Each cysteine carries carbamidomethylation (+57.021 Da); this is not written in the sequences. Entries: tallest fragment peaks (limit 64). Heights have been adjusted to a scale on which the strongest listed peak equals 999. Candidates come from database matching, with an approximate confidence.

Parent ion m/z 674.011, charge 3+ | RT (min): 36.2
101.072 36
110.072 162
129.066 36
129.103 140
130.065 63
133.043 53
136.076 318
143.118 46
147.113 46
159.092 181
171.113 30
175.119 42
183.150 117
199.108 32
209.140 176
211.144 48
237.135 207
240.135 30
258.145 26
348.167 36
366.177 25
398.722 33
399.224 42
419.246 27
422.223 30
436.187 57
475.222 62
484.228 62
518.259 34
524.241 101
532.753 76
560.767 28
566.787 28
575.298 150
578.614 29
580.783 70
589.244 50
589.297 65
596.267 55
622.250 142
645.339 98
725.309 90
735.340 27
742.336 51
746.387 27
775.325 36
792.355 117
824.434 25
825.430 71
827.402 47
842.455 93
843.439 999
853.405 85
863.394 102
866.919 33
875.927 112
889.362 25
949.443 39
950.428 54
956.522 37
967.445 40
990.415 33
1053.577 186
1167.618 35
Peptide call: HVETEEKNPLPTPQ(+0.98)MLR
Posterior probability: 95%
Mods: deamidation on Q14; Formula: C87H142N24O29S; Monoisotopic mass: 2019.0095 Da; Intensity explained: 60%; Observed mass: 2019.011 Da; Residues the ladder does not order: H1-V2, T4-E5, P13-Q14
What each peak is: imm. H 110.072; internal-PT-CO 171.113; y_1 175.119; internal-PL-CO 183.150; internal-PT 199.108; a_2 209.140; internal-PL 211.144; b_2 237.135; internal-EK-H2O 240.135; internal-EK 258.145; b_3-H2O 348.167; b_3 366.177; y_3 419.246; y_7++ 422.223; b_8-H2O++ 475.222; b_8++ 484.228; b_9-NH3++ 524.241; b_9++ 532.753; b_10-NH3++ 580.783; b_10++ 589.297; b_5 596.267; y_5 645.339; b_6 725.309; y_6 746.387; y_7-H2O 825.430; y_7 843.439; b_7 853.405; b_15++ 866.919; b_8-H2O 949.443; b_8-NH3 950.428; y_8 956.522; b_8 967.445; y_9 1053.577; y_10 1167.618

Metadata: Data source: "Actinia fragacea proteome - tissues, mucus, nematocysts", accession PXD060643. The sample derives from Actinia fragacea. Proteolytic enzyme: trypsin. Spectra were acquired by HCD fragmentation; the instrument was Q Exactive HF.